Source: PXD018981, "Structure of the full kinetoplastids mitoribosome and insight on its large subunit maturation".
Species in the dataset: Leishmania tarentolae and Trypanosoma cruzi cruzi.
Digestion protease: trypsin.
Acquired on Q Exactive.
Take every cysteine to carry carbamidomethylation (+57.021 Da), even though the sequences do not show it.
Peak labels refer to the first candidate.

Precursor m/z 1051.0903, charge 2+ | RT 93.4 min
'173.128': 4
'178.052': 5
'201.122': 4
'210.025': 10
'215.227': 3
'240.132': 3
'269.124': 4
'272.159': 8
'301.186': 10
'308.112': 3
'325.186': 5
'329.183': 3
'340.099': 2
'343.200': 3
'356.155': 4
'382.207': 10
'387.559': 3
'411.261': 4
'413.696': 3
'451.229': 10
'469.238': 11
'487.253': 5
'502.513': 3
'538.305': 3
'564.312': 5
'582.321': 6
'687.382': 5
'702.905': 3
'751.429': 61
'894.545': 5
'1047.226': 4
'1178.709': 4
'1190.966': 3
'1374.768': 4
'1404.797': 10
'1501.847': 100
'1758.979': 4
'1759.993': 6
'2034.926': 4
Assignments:
1501.85  y15
751.43  y15^2+
469.24  b6-H2O
1404.80  y14
301.19  y3
382.21  b5-H2O
272.16  b3
582.32  b7-H2O
1759.99  y18 M+1
487.25  b6
894.55  y9
325.19  b4-H2O
201.12  b2
1178.71  y12
1758.98  y18
173.13  a2
329.18  AGSL internal
702.91  y14^2+
343.20  b4
Proposed peptide: SIAAGSLPPEANVAAVRPVPGK
Confidence: 0.90
PTMs: none; Molecular formula: C93H157N27O28; Calculated monoisotopic mass: 2100.1691 Da; Precursor error: -1.5 ppm; Intensity explained: 76%; Backbone bonds with an ion: 9 of 21; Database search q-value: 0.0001; Observed mass: 2100.166 Da; Order taken from the database: S1-I2, G5-S6, P9-E10, A11-V13, A14-V19, P20-K22